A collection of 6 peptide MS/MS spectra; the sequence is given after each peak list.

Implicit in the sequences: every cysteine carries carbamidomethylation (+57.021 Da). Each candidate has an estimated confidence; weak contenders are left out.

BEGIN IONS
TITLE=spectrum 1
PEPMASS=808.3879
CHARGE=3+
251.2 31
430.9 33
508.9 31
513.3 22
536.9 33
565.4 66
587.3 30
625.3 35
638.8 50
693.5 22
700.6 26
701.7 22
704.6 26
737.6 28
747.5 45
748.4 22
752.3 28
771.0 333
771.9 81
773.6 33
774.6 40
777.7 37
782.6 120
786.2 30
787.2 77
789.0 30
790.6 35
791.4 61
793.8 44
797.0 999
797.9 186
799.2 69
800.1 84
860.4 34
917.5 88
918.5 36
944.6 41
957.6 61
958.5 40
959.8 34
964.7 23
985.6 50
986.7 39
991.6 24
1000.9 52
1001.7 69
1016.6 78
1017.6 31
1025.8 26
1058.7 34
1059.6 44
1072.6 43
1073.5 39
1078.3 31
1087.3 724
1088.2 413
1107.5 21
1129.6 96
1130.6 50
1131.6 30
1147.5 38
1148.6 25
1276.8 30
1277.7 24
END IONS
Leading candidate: LHGDSPYFVMFGPDICGPGTKK, probability 99%
Modified residues: only the fixed ones | Theoretical neutral mass: 2422.1450 Da | Explained intensity: 36% | Cleavages seen: 9 of 21 | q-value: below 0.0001
Matched peaks:
y20^2+ 1087.3
y21^3+ 771.0
b14^2+ 782.6
y11 or b10-H2O 1129.6
b8 917.5
b9 1016.6
y7 747.5
y10 1072.6
b10 1147.5
b8 isotope 918.5
y19^2+ 1058.7
b2 251.2
b9 isotope 1017.6
b9^2+ 508.9
y12 1276.8
y13^2+ 704.6
b10 isotope 1148.6
y12 isotope 1277.7
y7 isotope 748.4

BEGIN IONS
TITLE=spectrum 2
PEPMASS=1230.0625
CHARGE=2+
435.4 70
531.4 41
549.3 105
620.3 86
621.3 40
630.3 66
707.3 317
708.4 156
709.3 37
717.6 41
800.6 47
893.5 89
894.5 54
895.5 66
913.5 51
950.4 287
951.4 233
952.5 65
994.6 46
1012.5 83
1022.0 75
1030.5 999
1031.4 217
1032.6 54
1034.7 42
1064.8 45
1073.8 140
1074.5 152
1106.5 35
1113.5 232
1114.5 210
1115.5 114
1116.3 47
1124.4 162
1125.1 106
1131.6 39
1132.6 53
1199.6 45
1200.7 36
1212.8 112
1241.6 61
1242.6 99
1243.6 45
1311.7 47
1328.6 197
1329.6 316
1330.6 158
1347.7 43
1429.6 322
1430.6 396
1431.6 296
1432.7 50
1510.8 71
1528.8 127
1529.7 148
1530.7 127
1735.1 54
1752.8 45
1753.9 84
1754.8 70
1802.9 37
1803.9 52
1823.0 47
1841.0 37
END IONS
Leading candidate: LVTSPCCIVTSQYGWSANMER, probability 99%
Modified residues: only the fixed ones | Theoretical neutral mass: 2458.1079 Da | Explained intensity: 60% | Cleavages seen: 13 of 20 | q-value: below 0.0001
Matched peaks:
b9 1030.5
y12 1429.6
y6 707.3
b12-NH3 1329.6
y8 950.4
y9 1113.5
b9 isotope 1031.4
y11 1328.6
y19^2+ 1124.4
b12-NH3 isotope 1330.6
y6 isotope 708.4
y13 isotope 1529.7
y18^2+ 1073.8
y13 1528.8
y4 549.3
y7 893.5
y5 620.3
b9-H2O 1012.5
y13-H2O 1510.8
y3 435.4
a6 630.3
y10 1241.6
y7 isotope 894.5
b8-H2O 913.5
y11-NH3 1311.7
b16-NH3 1823.0
b15 1752.8
b10 1131.6

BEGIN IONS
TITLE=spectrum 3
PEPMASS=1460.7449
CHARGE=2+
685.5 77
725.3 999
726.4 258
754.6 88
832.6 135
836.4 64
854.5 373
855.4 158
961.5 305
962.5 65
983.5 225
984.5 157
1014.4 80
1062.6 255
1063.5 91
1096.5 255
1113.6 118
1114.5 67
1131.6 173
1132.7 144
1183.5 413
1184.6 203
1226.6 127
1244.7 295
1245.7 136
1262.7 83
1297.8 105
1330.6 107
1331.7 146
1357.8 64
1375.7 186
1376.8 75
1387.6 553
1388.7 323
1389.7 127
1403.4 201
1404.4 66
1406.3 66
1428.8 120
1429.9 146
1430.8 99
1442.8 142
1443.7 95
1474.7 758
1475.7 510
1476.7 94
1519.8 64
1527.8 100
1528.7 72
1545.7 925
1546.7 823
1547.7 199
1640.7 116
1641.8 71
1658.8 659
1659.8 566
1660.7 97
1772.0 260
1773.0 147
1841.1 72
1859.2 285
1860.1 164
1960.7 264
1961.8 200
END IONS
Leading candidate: DLVMLLFETSLLASGFSLEEPGTHASR, probability 99%
Modified residues: none | Theoretical neutral mass: 2919.4688 Da | Explained intensity: 78% | Cleavages seen: 15 of 26 | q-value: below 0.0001
Matched peaks:
y7 725.3
y15 1545.7
y15 isotope 1546.7
y14 1474.7
y16 1658.8
y16 isotope 1659.8
y13 1387.6
y14 isotope 1475.7
y11 1183.5
y8 854.5
y13 isotope 1388.7
b8 961.5
b11-H2O 1244.7
y17 1772.0
y7 isotope 726.4
b9 1062.6
y10 1096.5
y9 983.5
y11 isotope 1184.6
y26^2+ 1403.4
b12 1375.7
b10-H2O 1131.6
y8 isotope 855.4
y9 isotope 984.5
y17 isotope 1773.0
b10-H2O isotope 1132.7
b11-H2O isotope 1245.7
b7 832.6
b13-H2O 1428.8
y12 1330.6
y15-H2O 1527.8
b9 isotope 1063.5
b11 1262.7
b12 isotope 1376.8
y18-H2O 1841.1
b8 isotope 962.5
y8-H2O 836.4
b12-H2O 1357.8

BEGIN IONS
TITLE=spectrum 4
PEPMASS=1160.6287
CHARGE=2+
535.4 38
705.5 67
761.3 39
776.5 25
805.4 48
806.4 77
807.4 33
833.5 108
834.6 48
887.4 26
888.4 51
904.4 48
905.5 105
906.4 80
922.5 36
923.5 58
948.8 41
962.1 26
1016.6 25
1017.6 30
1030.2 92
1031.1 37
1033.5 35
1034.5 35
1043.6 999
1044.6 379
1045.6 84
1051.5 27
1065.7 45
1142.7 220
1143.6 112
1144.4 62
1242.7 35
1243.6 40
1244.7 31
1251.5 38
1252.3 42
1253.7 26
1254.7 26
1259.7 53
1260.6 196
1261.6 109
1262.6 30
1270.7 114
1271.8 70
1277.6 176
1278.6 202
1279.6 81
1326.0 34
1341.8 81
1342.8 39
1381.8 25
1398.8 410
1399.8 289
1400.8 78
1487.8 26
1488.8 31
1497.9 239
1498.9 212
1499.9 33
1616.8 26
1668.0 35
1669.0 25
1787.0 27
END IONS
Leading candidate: NFYGGNGIVGAQVPLGAGIAFGLK, probability 99%
Modified residues: none | Theoretical neutral mass: 2319.2376 Da | Explained intensity: 76% | Cleavages seen: 12 of 23 | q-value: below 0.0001
Matched peaks:
y11 1043.6
y15 1398.8
y11 isotope 1044.6
y15 isotope 1399.8
y16 1497.9
y12 1142.7
y16 isotope 1498.9
b13-NH3 1260.6
b13 1277.6
y13 1270.7
y12 isotope 1143.6
b13-NH3 isotope 1261.6
y9 833.5
b9-NH3 905.5
y22^2+ 1030.2
y14 1341.8
b8-NH3 806.4
y13 isotope 1271.8
y7 705.5
b13-H2O 1259.7
b9-H2O 904.4
b8-H2O 805.4
y14 isotope 1342.8
y5 535.4
b9 922.5
y18 1668.0
b11-NH3 1033.5
b8-NH3 isotope 807.4
y13-NH3 1253.7
b15 1487.8
y13-NH3 isotope 1254.7
y15-NH3 1381.8
y18 isotope 1669.0
y8 776.5

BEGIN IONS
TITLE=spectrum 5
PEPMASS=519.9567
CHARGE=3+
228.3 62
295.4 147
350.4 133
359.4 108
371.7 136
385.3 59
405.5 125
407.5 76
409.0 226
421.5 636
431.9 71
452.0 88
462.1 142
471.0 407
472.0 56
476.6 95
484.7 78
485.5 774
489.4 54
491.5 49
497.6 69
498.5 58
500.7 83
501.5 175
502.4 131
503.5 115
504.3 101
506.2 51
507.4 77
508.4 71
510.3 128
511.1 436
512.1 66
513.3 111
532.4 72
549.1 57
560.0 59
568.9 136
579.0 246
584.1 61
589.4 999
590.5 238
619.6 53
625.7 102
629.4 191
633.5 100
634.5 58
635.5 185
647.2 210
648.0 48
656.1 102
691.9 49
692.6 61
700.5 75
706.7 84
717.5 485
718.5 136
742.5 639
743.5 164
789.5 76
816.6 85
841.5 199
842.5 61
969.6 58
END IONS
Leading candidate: KELEEIVQPIMTK, probability 99%
Modified residues: none | Theoretical neutral mass: 1556.8484 Da | Explained intensity: 54% | Cleavages seen: 5 of 12 | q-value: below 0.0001
Matched peaks:
y5 589.4
b8^2+ 485.5
b6 742.5
b7^2+ 421.5
y6 717.5
y7^2+ 409.0
b7 841.5
b5 629.4
b6 isotope 743.5
y5^2+ 295.4
b6^2+ 371.7
y6 isotope 718.5
y6-H2O^2+ 350.4
y6^2+ 359.4
b11^2+ 656.1
b8-H2O^2+ 476.6
y7 816.6
b12^2+ or y12-H2O^2+ 706.7
y6-NH3 700.5
b7 isotope 842.5
b8 969.6

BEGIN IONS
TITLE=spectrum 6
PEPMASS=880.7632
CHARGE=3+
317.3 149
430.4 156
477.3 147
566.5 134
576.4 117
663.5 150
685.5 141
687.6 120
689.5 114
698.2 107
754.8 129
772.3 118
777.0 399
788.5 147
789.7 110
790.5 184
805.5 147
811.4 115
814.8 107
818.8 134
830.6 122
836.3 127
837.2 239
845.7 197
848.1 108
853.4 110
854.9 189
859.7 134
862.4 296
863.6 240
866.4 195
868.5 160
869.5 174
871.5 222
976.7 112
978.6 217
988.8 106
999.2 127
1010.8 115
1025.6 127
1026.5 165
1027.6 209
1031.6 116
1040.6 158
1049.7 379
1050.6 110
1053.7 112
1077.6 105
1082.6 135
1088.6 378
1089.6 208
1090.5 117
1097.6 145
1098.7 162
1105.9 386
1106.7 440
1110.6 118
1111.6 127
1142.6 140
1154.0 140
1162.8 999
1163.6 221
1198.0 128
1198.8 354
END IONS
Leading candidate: M[Oxidation]ASLTSGFSGADIANICNEAALIAAR, probability 90%
Modified residues: oxidation on M1 | Theoretical neutral mass: 2639.2683 Da | Explained intensity: 35% | Cleavages seen: 9 of 25 | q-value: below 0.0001
Matched peaks:
b23^2+ 1162.8
b16^2+ 777.0
b22^2+ 1105.9
b21^2+ 1049.7
y10 1088.6
b19^2+ 978.6
y10 isotope 1089.6
b11 1026.5
y4 430.4
b14^2+ 663.5
y3 317.3
y7 685.5
y22^2+ 1111.6
b8 811.4
b17-H2O^2+ 848.1

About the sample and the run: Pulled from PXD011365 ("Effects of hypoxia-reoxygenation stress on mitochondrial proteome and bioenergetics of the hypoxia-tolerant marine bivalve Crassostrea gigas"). This one is from Magallana gigas. Enzyme: trypsin. Expect fragment mass errors of up to 0.5 m/z.